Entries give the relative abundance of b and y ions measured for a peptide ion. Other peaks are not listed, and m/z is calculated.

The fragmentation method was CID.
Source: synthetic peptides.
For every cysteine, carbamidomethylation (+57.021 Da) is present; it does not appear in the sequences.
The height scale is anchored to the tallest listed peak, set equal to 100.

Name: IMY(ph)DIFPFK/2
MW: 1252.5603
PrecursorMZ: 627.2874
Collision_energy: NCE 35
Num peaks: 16
245.132 8 b2
294.181 4 y2
391.234 32 y3
488.161 6 b3
505.225 1 y7 2+
538.302 24 y4
570.745 25 y8 2+
603.188 16 b4
651.386 8 y5
716.273 9 b5
766.413 8 y6
863.341 16 b6
960.394 2 b7
1009.443 100 y7
1107.462 2 b8
1140.484 15 y8

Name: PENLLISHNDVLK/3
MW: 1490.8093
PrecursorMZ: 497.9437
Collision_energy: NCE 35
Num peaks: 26
147.113 2 y1
227.103 8 b2
260.197 3 y2
341.146 10 b3
359.265 9 y3
363.201 6 y6 2+
406.717 17 y7 2+
452.748 5 b8 2+
454.230 15 b4
463.259 11 y8 2+
474.292 5 y4
519.801 7 y9 2+
567.314 43 b5
576.343 7 y10 2+
588.335 11 y5
616.817 7 b11 2+
633.364 100 y11 2+
673.359 3 b12 2+
680.398 8 b6
697.886 29 y12 2+
725.394 9 y6
767.430 3 b7
812.426 18 y7
925.510 6 y8
1038.594 2 y9
1232.627 1 b11

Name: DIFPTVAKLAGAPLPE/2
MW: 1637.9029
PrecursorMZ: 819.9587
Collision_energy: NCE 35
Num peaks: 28
245.113 39 y2
358.197 2 y3
376.187 4 b3
455.250 55 y4
526.287 18 y5
583.309 32 y6
632.369 58 y13 2+
641.364 3 b13 2+
654.346 10 y7
673.356 14 b6
697.906 9 b14 2+
705.903 41 y14 2+
744.393 12 b7
746.432 5 b15 2+
762.445 3 y15 2+
767.430 9 y8
872.488 3 b8
895.525 12 y9
966.562 35 y10
985.572 11 b9
1056.609 68 b10
1065.630 4 y11
1113.630 24 b11
1166.678 5 y12
1184.667 100 b12
1263.731 23 y13
1281.720 2 b13
1394.804 74 b14

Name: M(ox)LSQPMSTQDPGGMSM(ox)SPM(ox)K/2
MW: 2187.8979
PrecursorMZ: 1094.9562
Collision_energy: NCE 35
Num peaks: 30
391.201 4 y3
476.217 9 b4
478.233 5 y4
625.268 1 y5
704.311 8 b6
712.300 6 y6
791.343 4 b7
808.825 2 y15 2+
843.341 3 y7
857.351 32 y16 2+
892.390 4 b8
900.362 3 y8
921.380 9 y17 2+
957.384 2 y9
964.896 16 y18 2+
1020.449 7 b9
1021.439 6 y19 2+
1054.437 100 y10
1135.476 51 b10
1169.464 19 y11
1289.550 1 b12
1297.522 6 y12
1398.570 13 y13
1477.612 3 b14
1485.602 16 y14
1616.642 1 y15
1711.679 2 b16
1713.695 38 y16
1798.711 3 b17
1841.754 2 y17

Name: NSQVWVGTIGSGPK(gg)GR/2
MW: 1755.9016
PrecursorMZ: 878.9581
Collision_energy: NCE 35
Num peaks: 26
330.141 10 b3
429.209 12 b4
571.331 13 y4
571.817 3 y11 2+
615.289 13 b5
628.353 26 y5
664.857 5 y12 2+
714.357 26 b6
715.385 22 y6
763.392 1 b14 2+
771.378 4 b7
772.406 94 y7
778.421 5 y14 2+
821.937 15 y15 2+
885.490 13 y8
985.510 9 b9
986.538 17 y9
1042.532 5 b10
1043.559 100 y10
1129.564 4 b11
1142.628 35 y11
1186.585 1 b12
1328.707 39 y12
1427.775 6 y13
1525.776 6 b14
1582.797 2 b15

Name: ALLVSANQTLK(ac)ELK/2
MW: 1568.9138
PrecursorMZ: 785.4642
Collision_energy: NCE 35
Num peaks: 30
260.197 14 y2
298.213 21 b3
389.239 30 y3
397.281 22 b4
484.313 21 b5
543.811 5 y9 2+
555.350 14 b6
559.345 47 y4
587.327 7 y10 2+
591.348 3 b11 2+
636.862 35 y11 2+
655.869 9 b12 2+
669.393 7 b7
672.429 30 y5
693.404 50 y12 2+
712.411 12 b13 2+
749.946 19 y13 2+
773.477 27 y6
797.452 7 b8
898.499 12 b9
901.535 14 y7
1011.583 20 b10
1015.578 54 y8
1086.615 30 y9
1173.647 100 y10
1181.689 38 b11
1272.716 22 y11
1310.731 31 b12
1385.800 6 y12
1423.816 35 b13

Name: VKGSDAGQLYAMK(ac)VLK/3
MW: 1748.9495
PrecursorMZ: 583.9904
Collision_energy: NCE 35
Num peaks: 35
228.171 3 b2
260.197 12 y2
308.158 1 b7 2+
330.709 4 y5 2+
359.265 13 y3
366.228 7 y6 2+
372.224 7 b4
428.730 27 b9 2+
447.760 43 y7 2+
487.251 5 b5
504.302 17 y8 2+
510.261 30 b10 2+
529.371 20 y4
545.780 25 b11 2+
558.288 5 b6
568.331 2 y9 2+
596.842 1 y10 2+
611.300 8 b12 2+
615.310 5 b7
632.360 4 y11 2+
660.411 46 y5
689.874 2 y12 2+
696.353 14 b13 2+
731.448 75 y6
733.390 2 y13 2+
743.368 28 b8
745.887 30 b14 2+
761.900 9 y14 2+
802.429 100 b15 2+
856.452 27 b9
894.512 68 y7
1007.596 12 y8
1019.516 6 b10
1090.553 2 b11
1263.713 1 y11

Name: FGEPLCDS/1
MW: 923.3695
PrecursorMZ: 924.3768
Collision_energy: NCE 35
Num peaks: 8
381.107 6 y3
494.192 3 y4
544.277 12 b5
591.244 100 y5
704.307 25 b6
720.287 8 y6
777.308 1 y7
819.334 67 b7

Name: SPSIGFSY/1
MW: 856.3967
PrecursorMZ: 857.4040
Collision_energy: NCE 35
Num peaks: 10
269.113 1 y2
385.208 4 b4
416.182 3 y3
442.230 8 b5
473.203 3 y4
586.287 14 y5
589.298 28 b6
673.319 8 y6
676.330 100 b7
770.372 3 y7

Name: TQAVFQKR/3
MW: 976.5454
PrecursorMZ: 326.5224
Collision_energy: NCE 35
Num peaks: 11
152.111 2 y2 2+
175.119 9 y1
230.114 14 b2
289.674 7 y4 2+
301.151 24 b3
303.214 98 y2
374.727 100 y6 2+
402.224 12 b7 2+
431.272 4 y3
438.756 12 y7 2+
578.341 2 y4